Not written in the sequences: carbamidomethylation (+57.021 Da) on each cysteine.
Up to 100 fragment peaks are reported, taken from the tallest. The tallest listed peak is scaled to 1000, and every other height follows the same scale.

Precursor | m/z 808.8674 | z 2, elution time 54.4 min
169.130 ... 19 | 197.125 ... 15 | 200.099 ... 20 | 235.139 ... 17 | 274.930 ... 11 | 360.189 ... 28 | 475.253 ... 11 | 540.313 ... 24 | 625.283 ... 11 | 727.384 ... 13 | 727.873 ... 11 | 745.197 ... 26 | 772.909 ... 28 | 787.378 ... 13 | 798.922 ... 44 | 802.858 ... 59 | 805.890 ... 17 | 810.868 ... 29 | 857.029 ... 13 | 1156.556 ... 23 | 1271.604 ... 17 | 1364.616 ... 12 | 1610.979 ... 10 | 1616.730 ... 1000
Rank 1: GTGMGGPGYTIKDEFS (60%); other (40%)
Neutral mass: 1615.720 Da
Assigned peaks: prec (1616.73), y10 (1156.56), b14 (1364.62), y5 (625.28)

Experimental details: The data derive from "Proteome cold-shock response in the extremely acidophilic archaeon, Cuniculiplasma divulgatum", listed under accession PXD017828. Derived from Cuniculiplasma divulgatum. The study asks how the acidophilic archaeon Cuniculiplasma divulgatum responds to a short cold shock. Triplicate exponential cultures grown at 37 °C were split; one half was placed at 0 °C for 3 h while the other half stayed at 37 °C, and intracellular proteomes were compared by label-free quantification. Sample details: strain: S5 (JCM 30642T); material: cells; medium: modified DSMZ medium 88. Protease for the digest: trypsin.